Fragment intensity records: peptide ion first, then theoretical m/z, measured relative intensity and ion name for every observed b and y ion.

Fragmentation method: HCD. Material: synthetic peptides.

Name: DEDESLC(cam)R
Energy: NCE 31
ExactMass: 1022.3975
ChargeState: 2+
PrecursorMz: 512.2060
peak_list:
- [175.119, 14, "y1"]
- [245.077, 56, "b2"]
- [335.150, 21, "y2"]
- [360.104, 22, "b3"]
- [390.171, 1, "y6(2+)"]
- [448.234, 22, "y3"]
- [454.693, 1, "y7(2+)"]
- [489.146, 3, "b4"]
- [535.266, 62, "y4"]
- [664.308, 36, "y5"]
- [779.335, 100, "y6"]

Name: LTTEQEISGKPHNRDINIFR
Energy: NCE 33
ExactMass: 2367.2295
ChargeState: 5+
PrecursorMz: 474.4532
peak_list:
- [175.119, 8, "y1"]
- [215.139, 12, "b2"]
- [322.187, 3, "y2"]
- [395.548, 2, "y9(3+)"]
- [427.899, 10, "y10(3+)"]
- [435.271, 1, "y3"]
- [445.229, 3, "b4"]
- [470.597, 4, "y11(3+)"]
- [489.604, 6, "y12(3+)"]
- [518.615, 49, "y13(3+)"]
- [524.288, 7, "y8(2+)"]
- [549.314, 2, "y4"]
- [556.309, 11, "y14(3+)"]
- [573.288, 4, "b5"]
- [592.812, 7, "b11(2+)"]
- [592.818, 7, "y9(2+)"]
- [599.324, 3, "y15(3+)"]
- [641.344, 100, "y10(2+)"]
- [661.341, 2, "b12(2+)"]
- [662.398, 4, "y5"]
- [702.330, 4, "b6"]
- [705.392, 3, "y11(2+)"]
- [733.902, 10, "y12(2+)"]
- [777.418, 24, "y13(2+)"]
- [777.425, 24, "y6"]
- [833.960, 4, "y14(2+)"]
- [898.482, 2, "y15(2+)"]

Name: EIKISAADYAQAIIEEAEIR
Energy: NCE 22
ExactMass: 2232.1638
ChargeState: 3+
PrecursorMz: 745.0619
peak_list:
- [175.119, 9, "y1"]
- [288.203, 6, "y2"]
- [417.246, 9, "y3"]
- [430.230, 4, "y7(2+)"]
- [488.283, 14, "y4"]
- [496.258, 3, "b9(2+)"]
- [531.777, 6, "b10(2+)"]
- [586.320, 6, "y10(2+)"]
- [595.806, 17, "b11(2+)"]
- [617.325, 18, "y5"]
- [631.325, 51, "b12(2+)"]
- [687.867, 24, "b13(2+)"]
- [703.370, 5, "y12(2+)"]
- [744.409, 15, "b14(2+)"]
- [746.368, 100, "y6"]
- [828.446, 7, "b8"]
- [859.452, 57, "y7"]
- [908.970, 8, "b17(2+)"]
- [972.536, 30, "y8"]
- [996.026, 7, "y18(2+)"]
- [1043.573, 17, "y9"]
- [1261.642, 10, "b12"]

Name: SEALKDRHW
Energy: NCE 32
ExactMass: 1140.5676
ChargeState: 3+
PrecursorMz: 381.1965
peak_list:
- [205.097, 23, "y1"]
- [217.082, 42, "b2"]
- [249.632, 2, "y3(2+)"]
- [288.119, 7, "b3"]
- [342.156, 19, "y2"]
- [371.193, 43, "y5(2+)"]
- [400.717, 2, "b7(2+)"]
- [427.735, 38, "y6(2+)"]
- [463.254, 37, "y7(2+)"]
- [498.257, 32, "y3"]
- [527.775, 8, "y8(2+)"]
- [613.284, 83, "y4"]
- [741.379, 100, "y5"]
- [800.426, 2, "b7"]
- [854.463, 13, "y6"]

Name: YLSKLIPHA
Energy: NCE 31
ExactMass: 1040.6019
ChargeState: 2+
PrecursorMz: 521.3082
peak_list:
- [227.114, 22, "y2"]
- [277.155, 20, "b2"]
- [324.167, 100, "y3"]
- [339.719, 5, "y6(2+)"]
- [364.187, 4, "b3"]
- [383.235, 20, "y7(2+)"]
- [408.255, 2, "b7(2+)"]
- [437.251, 10, "y4"]
- [439.777, 14, "y8(2+)"]
- [476.784, 7, "b8(2+)"]
- [492.282, 2, "b4"]
- [550.335, 12, "y5"]
- [605.366, 8, "b5"]
- [678.430, 7, "y6"]
- [718.450, 16, "b6"]
- [765.462, 43, "y7"]
- [815.503, 8, "b7"]
- [878.546, 6, "y8"]

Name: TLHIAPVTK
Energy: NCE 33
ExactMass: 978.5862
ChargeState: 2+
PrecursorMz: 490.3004
peak_list:
- [147.113, 31, "y1"]
- [215.139, 20, "b2"]
- [248.160, 24, "y2"]
- [352.198, 39, "b3"]
- [383.235, 100, "y7(2+)"]
- [439.777, 6, "y8(2+)"]
- [444.282, 23, "y4"]
- [465.282, 9, "b4"]
- [515.319, 27, "y5"]
- [536.319, 13, "b5"]
- [628.403, 32, "y6"]
- [765.462, 18, "y7"]

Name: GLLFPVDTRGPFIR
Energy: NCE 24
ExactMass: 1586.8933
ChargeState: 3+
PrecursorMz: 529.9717
peak_list:
- [171.113, 9, "b2"]
- [175.119, 1, "y1"]
- [284.197, 19, "b3"]
- [423.751, 10, "y7(2+)"]
- [431.265, 3, "b4"]
- [481.264, 1, "y8(2+)"]
- [530.799, 2, "y9(2+)"]
- [579.325, 100, "y10(2+)"]
- [589.346, 1, "y5"]
- [652.859, 63, "y11(2+)"]
- [709.401, 45, "y12(2+)"]

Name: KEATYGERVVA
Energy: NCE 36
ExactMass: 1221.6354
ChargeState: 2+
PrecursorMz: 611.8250
peak_list:
- [189.123, 2, "y2"]
- [258.145, 8, "b2"]
- [329.182, 7, "b3"]
- [397.214, 1, "y7(2+)"]
- [430.230, 2, "b4"]
- [444.293, 8, "y4"]
- [468.233, 7, "b8(2+)"]
- [517.767, 3, "b9(2+)"]
- [567.301, 3, "b10(2+)"]
- [573.336, 3, "y5"]
- [593.293, 1, "b5"]
- [630.357, 29, "y6"]
- [650.314, 1, "b6"]
- [779.357, 1, "b7"]
- [793.420, 39, "y7"]
- [894.468, 44, "y8"]
- [935.458, 2, "b8"]
- [965.505, 100, "y9"]
- [1034.526, 1, "b9"]
- [1094.548, 74, "y10"]

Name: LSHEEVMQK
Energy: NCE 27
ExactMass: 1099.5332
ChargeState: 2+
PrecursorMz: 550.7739
peak_list:
- [147.113, 9, "y1"]
- [201.123, 3, "b2"]
- [275.171, 5, "y2"]
- [338.182, 9, "b3"]
- [406.212, 5, "y3"]
- [450.716, 100, "y7(2+)"]
- [467.225, 5, "b4"]
- [477.721, 1, "b8(2+)"]
- [494.232, 43, "y8(2+)"]
- [505.280, 4, "y4"]
- [596.267, 4, "b5"]
- [634.323, 8, "y5"]
- [695.336, 12, "b6"]
- [763.365, 25, "y6"]
- [826.376, 8, "b7"]
- [900.424, 7, "y7"]
- [954.435, 6, "b8"]
- [987.456, 3, "y8"]

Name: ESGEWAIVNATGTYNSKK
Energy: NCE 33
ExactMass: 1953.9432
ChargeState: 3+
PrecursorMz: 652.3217
peak_list:
- [147.113, 33, "y1"]
- [217.082, 20, "b2"]
- [274.103, 26, "b3"]
- [275.208, 10, "y2"]
- [362.240, 15, "y3"]
- [399.211, 6, "y7(2+)"]
- [403.146, 12, "b4"]
- [449.735, 17, "y8(2+)"]
- [476.283, 18, "y4"]
- [485.254, 12, "y9(2+)"]
- [542.275, 54, "y10(2+)"]
- [591.809, 66, "y11(2+)"]
- [639.346, 28, "y5"]
- [648.351, 42, "y12(2+)"]
- [660.262, 21, "b6"]
- [683.870, 57, "y13(2+)"]
- [740.394, 18, "y6"]
- [773.346, 15, "b7"]
- [776.910, 26, "y14(2+)"]
- [797.415, 86, "y7"]
- [898.463, 91, "y8"]
- [969.500, 49, "y9"]
- [1083.543, 100, "y10"]
- [1182.611, 48, "y11"]
- [1295.695, 18, "y12"]

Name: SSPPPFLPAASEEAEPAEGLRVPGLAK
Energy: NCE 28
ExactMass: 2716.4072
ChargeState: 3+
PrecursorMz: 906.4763
peak_list:
- [147.113, 10, "y1"]
- [218.150, 6, "y2"]
- [272.124, 9, "b3"]
- [369.177, 4, "b4"]
- [485.308, 11, "y5"]
- [604.362, 23, "y12(2+)"]
- [613.298, 8, "b6"]
- [704.401, 3, "y14(2+)"]
- [726.382, 40, "b7"]
- [833.444, 3, "y16(2+)"]
- [876.960, 4, "y17(2+)"]
- [912.479, 5, "y18(2+)"]
- [996.523, 100, "y20(2+)"]
- [1052.541, 4, "b11"]
- [1053.066, 12, "y21(2+)"]
- [1126.600, 4, "y22(2+)"]
- [1175.126, 27, "y23(2+)"]
- [1207.716, 19, "y12"]
- [1223.652, 23, "y24(2+)"]
- [1510.706, 3, "b15"]

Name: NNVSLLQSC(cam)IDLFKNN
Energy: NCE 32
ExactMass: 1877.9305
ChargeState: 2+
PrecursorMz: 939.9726
peak_list:
- [229.093, 100, "b2"]
- [247.104, 15, "y2"]
- [328.162, 63, "b3"]
- [375.199, 43, "y3"]
- [415.194, 15, "b4"]
- [522.267, 21, "y4"]
- [635.351, 6, "y5"]
- [641.362, 8, "b6"]
- [750.378, 15, "y6"]
- [863.462, 6, "y7"]
- [1023.493, 6, "y8"]
- [1110.525, 25, "y9"]
- [1238.583, 14, "y10"]
- [1351.667, 14, "y11"]
- [1464.752, 7, "y12"]
- [1551.784, 15, "y13"]